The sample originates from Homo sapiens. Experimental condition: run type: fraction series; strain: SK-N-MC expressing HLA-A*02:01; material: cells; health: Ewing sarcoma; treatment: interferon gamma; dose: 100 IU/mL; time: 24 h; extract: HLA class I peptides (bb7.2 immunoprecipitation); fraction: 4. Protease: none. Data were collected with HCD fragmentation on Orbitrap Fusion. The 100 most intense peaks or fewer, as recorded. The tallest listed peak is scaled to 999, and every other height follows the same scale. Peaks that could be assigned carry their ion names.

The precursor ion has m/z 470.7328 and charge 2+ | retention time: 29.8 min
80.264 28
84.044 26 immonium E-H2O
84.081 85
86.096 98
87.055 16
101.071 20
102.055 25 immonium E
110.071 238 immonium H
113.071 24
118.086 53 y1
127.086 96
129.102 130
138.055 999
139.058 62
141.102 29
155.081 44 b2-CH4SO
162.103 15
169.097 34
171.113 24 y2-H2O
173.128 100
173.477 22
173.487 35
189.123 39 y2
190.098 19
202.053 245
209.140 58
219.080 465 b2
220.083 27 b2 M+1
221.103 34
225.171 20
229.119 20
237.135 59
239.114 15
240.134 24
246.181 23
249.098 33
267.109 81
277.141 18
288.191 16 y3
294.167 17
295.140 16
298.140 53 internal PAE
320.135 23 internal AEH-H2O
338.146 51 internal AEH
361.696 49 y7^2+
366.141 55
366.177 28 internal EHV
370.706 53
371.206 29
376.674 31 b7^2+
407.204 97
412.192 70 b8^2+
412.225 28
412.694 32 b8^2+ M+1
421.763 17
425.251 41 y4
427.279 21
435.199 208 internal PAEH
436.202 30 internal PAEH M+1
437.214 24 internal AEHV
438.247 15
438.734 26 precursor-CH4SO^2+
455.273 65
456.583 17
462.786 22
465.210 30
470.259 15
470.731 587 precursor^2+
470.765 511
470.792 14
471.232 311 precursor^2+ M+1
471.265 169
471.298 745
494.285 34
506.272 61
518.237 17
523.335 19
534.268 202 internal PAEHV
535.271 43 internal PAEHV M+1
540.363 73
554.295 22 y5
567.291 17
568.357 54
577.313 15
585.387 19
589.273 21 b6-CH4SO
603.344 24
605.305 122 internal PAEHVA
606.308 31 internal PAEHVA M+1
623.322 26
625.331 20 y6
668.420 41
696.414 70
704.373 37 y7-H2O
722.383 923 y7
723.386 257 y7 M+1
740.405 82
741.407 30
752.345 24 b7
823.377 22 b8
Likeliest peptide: AM[Oxidation]PAEHVAV
Confidence: confident, 99%
Other contenders: none close
Precursor error: +2.8 ppm; Explained intensity: 46%; Bond coverage: 7 of 8; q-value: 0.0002